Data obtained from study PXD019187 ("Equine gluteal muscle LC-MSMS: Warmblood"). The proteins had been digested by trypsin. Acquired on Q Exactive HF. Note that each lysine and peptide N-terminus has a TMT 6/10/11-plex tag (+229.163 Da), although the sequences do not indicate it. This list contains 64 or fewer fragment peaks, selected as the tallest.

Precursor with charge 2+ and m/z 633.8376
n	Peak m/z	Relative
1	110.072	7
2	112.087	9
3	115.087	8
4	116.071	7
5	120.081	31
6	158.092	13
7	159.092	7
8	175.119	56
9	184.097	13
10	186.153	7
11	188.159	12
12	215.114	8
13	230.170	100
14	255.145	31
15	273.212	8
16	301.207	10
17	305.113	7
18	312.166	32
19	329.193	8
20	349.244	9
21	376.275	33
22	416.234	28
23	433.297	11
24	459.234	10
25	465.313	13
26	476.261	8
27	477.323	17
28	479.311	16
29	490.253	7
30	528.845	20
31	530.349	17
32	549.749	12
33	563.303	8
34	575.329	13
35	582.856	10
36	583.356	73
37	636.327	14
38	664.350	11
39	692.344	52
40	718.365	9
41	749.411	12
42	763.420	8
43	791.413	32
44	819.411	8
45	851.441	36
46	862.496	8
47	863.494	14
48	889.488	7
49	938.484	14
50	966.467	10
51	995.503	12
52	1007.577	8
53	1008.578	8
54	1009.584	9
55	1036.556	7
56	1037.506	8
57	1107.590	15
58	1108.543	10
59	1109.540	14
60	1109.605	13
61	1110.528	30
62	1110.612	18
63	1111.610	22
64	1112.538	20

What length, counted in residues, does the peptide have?
9 amino acid residues.

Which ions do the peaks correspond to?
112.087 imm R-NH3, 120.081 imm F, 158.092 y1-NH3, 175.119 y1, 230.170 whole tag, 255.145 y2-NH3, 273.212 a1, 301.207 b1, 312.166 y3-NH3, 329.193 y3, 416.234 b2, 459.234 y4-NH3, 476.261 y4, 563.303 b3, 575.329 y5, 664.350 a4, 692.344 b4, 763.420 a5, 791.413 b5, 851.441 y7, 938.484 b6, 966.467 y8, 995.503 b7

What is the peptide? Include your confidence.
ADFEVFGPR
Confidence: 0.99